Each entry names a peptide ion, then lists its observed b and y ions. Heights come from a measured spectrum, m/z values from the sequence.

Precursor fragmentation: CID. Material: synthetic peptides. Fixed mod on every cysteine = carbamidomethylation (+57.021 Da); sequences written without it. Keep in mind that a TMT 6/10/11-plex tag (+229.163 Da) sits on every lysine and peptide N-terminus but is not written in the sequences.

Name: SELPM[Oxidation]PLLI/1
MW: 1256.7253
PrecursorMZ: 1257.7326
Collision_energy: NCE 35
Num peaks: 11
446.245 12 b2
455.323 6 y4
559.329 30 b3
656.382 6 b4
699.411 21 y6
803.417 23 b5
812.495 3 y7
900.470 4 b6
941.538 3 y8
1013.554 32 b7
1126.638 100 b8

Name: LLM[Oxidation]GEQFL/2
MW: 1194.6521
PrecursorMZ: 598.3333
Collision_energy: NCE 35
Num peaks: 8
279.170 32 y2
343.254 8 b1
407.229 12 y3
456.338 20 b2
740.328 16 y6
789.438 28 b5
917.496 100 b6
1064.565 8 b7

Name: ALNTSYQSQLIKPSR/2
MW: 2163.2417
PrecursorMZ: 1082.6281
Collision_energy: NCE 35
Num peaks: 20
359.204 20 y3
414.291 20 b2
716.462 100 y4
818.965 40 y12++
829.546 40 y5
903.530 60 b12++
932.528 20 y14++
942.630 20 y6
952.056 60 b13++
995.572 40 b14++
1007.536 100 b7
1070.688 20 y7
1157.720 40 y8
1222.627 20 b9
1335.711 40 b10
1448.842 80 y10
1535.874 60 y11
1750.965 20 y13
1806.053 80 b12
1990.137 40 b14

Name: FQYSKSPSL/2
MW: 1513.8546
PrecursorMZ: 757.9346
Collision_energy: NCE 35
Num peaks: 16
316.187 3 y3
377.239 20 b1
403.219 2 y4
505.297 28 b2
505.790 6 y7++
556.829 49 b5++
569.819 1 y8++
600.345 100 b6++
648.871 4 b7++
668.361 20 b3
692.387 58 b8++
847.509 27 y6
1010.572 29 y7
1112.651 6 b5
1138.631 25 y8
1199.682 8 b6

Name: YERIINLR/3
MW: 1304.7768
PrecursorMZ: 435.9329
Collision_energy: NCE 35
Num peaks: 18
175.119 40 y1
201.627 2 y3++
258.169 5 y4++
288.203 10 y2
314.711 7 y5++
339.692 56 b3++
393.234 100 b1
396.234 10 b4++
402.246 40 y3
452.776 18 b5++
457.283 8 y7++
509.798 46 b6++
515.330 42 y4
522.276 38 b2
566.340 63 b7++
628.414 33 y5
791.461 3 b4
1018.588 3 b6

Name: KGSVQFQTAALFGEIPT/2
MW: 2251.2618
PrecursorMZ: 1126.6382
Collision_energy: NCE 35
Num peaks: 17
667.895 2 b8++
703.414 5 b9++
738.932 17 b10++
795.474 30 b11++
830.550 1 b4
869.009 13 b12++
897.519 10 b13++
958.609 2 b5
962.041 100 b14++
1018.583 90 b15++
1067.109 1 b16++
1105.677 1 b6
1233.736 2 b7
1334.783 1 b8
1405.820 2 b9
1476.858 3 b10
1589.942 3 b11

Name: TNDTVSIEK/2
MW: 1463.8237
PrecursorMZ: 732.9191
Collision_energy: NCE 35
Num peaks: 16
331.218 6 b1
376.276 23 y1
445.261 5 b2
505.318 17 y2
560.288 100 b3
618.402 11 y3
661.335 14 b4
705.434 32 y4
760.404 16 b5
804.503 12 y5
847.436 9 b6
905.551 97 y6
960.520 9 b7
1020.577 8 y7
1089.562 25 b8
1134.620 13 y8

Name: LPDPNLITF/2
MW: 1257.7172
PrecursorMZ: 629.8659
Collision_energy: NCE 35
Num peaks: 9
267.134 14 y2
343.254 1 b1
380.218 3 y3
440.307 15 b2
555.334 4 b3
607.345 100 y5
766.430 3 b5
879.514 9 b6
992.598 24 b7